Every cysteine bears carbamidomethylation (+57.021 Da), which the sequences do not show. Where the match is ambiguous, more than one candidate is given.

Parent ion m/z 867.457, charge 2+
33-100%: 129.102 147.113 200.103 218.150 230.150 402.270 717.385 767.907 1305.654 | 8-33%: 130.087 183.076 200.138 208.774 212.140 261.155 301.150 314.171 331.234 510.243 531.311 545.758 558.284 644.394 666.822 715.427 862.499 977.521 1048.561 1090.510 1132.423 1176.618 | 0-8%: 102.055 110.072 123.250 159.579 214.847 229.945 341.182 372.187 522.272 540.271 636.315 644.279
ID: AQTKEQADFALEALAK
Estimated confidence: 50%
Close rivals: AQTKEQADFAIEALAK (50%)
Leucine and isoleucine cannot be told apart here.
What each peak is for the first candidate: 147.11 is y1 | 218.15 is y2 | 331.23 is y3 | 402.27 is y4 | 531.31 is y5 | 644.39 is y6 | 715.43 is y7 | 862.50 is y8 | 977.52 is y9 | 1048.56 is y10 | 1176.62 is y11 | 1305.65 is y12 | 717.39 is y13++ | 767.91 is y14++ | 200.10 is b2 | 301.15 is b3 | 558.28 is b5 | 510.24 is b9++ | 1090.51 is b10 | 545.76 is b10++ | 666.82 is b12++ | 129.10 is y1-H2O | 130.09 is y1-NH3 | 200.14 is y2-H2O | 183.08 is b2-NH3 | 540.27 is b5-H2O | 212.14 is int TK-H2O | 230.15 is int TK | 314.17 is int ALE | 102.06 is immonium E

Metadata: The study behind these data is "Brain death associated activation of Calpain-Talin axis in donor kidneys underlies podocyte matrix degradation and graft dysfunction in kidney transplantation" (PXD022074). This one is from Homo sapiens. Conditions of this sample: run type: fraction series; material: kidney cortex biopsy, pooled; fraction: gel slice 05. Protease for the digest: trypsin. Spectra from Q Exactive HF.